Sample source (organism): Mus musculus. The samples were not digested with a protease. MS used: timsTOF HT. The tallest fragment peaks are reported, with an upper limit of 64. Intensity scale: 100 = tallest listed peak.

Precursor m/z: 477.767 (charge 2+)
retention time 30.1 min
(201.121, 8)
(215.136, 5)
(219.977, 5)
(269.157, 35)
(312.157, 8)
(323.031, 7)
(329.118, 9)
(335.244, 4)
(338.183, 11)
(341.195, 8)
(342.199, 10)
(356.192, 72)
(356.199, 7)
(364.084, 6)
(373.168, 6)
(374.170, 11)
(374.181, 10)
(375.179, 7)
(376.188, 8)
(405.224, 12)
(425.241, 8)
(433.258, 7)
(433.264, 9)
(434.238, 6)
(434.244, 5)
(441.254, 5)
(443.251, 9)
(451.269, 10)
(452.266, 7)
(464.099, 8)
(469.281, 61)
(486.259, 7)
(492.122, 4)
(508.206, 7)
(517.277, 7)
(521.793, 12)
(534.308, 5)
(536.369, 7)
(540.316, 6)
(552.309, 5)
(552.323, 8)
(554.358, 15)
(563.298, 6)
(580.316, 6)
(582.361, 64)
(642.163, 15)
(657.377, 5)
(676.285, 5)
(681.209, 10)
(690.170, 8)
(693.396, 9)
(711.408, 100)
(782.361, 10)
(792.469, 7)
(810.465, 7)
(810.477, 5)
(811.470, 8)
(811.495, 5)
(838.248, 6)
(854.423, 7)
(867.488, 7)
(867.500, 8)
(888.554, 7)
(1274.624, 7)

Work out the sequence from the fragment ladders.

The precursor's neutral mass is 953.519 Da, given m/z 477.767 and charge 2+.

y-ion series, C-terminus onward, starting at 19.018 (water plus a proton):
y2 269.157: +250.139 = a gap (could be H + L/I, in either order)
y3 356.192: +87.035 = S
y4 469.281: +113.089 = L/I
y5 582.361: +113.080 = L/I
y6 711.408: +129.047 = E
y7 810.477: +99.069 = V
y8 867.488: +57.011 = G
Step from the final y ion to the whole peptide (MH+): 87.04 = S

b series, N-terminal end first, starting from the mass of a proton (1.007):
b? 373.168: +372.161 = perhaps W + W
b? 486.259: +113.091 = L/I

Combined: SGVELLS(250.139 Da). These steps give only the mass of each gap. Mass does not tell L from I, so L stands for either.

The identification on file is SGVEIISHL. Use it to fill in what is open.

250.139: HL, 250.143 by calculation
The peptide's calculated mass is 953.518 Da.

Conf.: confident
Matched peaks:
269.157,y2
356.192,y3
469.281,y4
582.361,y5
711.408,y6
356.199,y6^2+
810.477,y7
867.488,y8
434.244,y8^2+
373.168,b4
486.259,b5
338.183,y3-H2O
451.269,y4-H2O
693.396,y6-H2O
792.469,y7-H2O
425.241,y8-H2O^2+
201.121,internal-IS
342.199,internal-VEI
443.251,internal-EIIS